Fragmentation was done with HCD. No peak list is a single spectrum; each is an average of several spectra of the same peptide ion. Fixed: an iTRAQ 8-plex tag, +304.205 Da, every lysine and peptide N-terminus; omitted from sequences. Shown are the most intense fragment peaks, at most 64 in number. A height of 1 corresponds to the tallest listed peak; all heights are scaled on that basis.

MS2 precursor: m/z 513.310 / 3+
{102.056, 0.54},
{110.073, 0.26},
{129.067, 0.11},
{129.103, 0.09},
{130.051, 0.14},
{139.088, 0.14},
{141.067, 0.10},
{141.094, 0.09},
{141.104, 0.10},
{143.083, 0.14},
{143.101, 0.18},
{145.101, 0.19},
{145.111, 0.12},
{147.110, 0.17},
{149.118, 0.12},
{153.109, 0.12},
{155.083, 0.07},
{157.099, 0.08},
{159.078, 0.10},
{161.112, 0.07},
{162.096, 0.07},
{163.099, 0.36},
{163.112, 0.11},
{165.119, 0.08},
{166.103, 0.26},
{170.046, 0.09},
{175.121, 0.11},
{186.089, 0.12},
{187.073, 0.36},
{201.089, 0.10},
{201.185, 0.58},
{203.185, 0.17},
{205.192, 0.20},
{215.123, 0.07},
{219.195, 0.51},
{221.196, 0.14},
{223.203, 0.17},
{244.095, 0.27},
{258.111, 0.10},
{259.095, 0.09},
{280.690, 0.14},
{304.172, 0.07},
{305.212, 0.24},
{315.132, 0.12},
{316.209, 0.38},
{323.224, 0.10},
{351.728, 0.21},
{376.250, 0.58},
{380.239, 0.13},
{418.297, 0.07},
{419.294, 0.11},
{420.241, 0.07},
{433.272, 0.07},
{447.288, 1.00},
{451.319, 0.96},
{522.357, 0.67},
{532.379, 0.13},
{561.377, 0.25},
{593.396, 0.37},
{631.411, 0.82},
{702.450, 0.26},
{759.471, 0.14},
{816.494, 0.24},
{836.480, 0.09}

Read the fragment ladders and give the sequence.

Neutral precursor mass: 1536.908 Da, from m/z 513.310 at charge 3+.

Starting from water plus a proton (19.018), the y series reads from the C-terminus:
y1 451.319: +432.301 = K(+304.21)
y2 522.357: +71.038 = A
y3 593.396: +71.039 = A
y(n) 836.480: +243.084 = possibly D + Q, or E + N, or G + W
Beyond the last y ion, up to the whole peptide (MH+): 701.44 = an unread stretch

b series, N-terminal end first, starting from the mass of a proton (1.007):
b1 376.250: +375.243 = A with the terminal +304.21
b2 447.288: +71.038 = A
b4 631.411: +184.123 = possibly A + L/I
b5 702.450: +71.039 = A
b6 759.471: +57.021 = G
b7 816.494: +57.023 = G

Between the cleavages of b 816.494 and y 593.396, by the precursor mass: 129.03 = E

These singly charged ions give only part of the sequence: AA<184.123>AGGEAAK.

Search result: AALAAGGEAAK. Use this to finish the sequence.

184.123 Da is LA, whose residues add up to 184.121.
Peptide mass: 1536.909 Da (calculated).

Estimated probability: 0.99
Assigned peaks: y1 451.319, y2 522.357, y3 593.396, y6 836.480, b1 376.250, b2 447.288, b4 631.411, b5 702.450, b6 759.471, b7 816.494, a2 419.294, a3 532.379, internal AGG 186.089, internal GGE 244.095, internal GEA 258.111, internal AGGE 315.132, immonium E 102.056, cleaved tag 305.212